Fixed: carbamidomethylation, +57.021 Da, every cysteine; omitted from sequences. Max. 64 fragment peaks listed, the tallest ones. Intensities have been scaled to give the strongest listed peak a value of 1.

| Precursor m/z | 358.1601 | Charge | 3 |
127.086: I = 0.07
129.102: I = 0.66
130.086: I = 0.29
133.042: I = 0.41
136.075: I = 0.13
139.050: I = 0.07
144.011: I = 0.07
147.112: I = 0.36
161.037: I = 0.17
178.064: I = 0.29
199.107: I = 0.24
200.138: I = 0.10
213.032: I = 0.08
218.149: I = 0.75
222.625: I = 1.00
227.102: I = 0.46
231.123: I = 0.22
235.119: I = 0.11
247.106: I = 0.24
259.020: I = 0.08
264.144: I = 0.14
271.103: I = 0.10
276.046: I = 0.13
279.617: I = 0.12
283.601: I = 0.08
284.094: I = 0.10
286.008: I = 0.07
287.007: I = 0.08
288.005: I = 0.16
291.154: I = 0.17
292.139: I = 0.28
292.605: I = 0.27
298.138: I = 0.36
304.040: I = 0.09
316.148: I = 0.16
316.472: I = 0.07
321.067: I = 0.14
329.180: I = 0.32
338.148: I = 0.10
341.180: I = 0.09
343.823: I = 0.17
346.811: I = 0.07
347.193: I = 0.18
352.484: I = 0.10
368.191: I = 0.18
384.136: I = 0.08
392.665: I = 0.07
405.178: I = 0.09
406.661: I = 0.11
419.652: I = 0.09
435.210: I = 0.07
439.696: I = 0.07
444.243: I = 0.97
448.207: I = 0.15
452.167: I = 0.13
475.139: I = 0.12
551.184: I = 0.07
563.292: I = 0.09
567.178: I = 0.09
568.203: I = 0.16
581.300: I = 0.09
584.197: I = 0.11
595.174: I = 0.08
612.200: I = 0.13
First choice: CCK[+43.0058]HPEAK
Chance of being right: 65%
Runners-up: [+43.0058]-CCKHPEAK, probability 25%
These differ only in where the modification sits.
Organism: Homo sapiens; Measured neutral mass: 1071.458 Da
Peak assignments under the best match: 129.102 y1-H2O, 130.086 y1-NH3, 133.042 a1, 147.112 y1, 199.107 internal PE-CO, 200.138 y2-H2O, 218.149 y2, 222.625 y4++, 227.102 internal PE, 235.119 internal HP, 291.154 y5++, 298.138 internal PEA, 321.067 b2, 329.180 y3-H2O, 347.193 y3, 352.484 precursor-NH3+++, 368.191 y6-NH3++, 419.652 b6-NH3++, 444.243 y4, 448.207 y7-NH3++, 475.139 b3-NH3, 563.292 y5-H2O, 581.300 y5, 612.200 b4-NH3

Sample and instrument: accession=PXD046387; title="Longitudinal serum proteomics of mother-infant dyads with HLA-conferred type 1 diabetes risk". The sample is from Homo sapiens. Sample details: material: serum; clinical group: HLA-conferred type 1 diabetes risk; time: time of delivery. Digestion: trypsin. The fragmentation method was HCD, and the measurements were made on Q Exactive HF.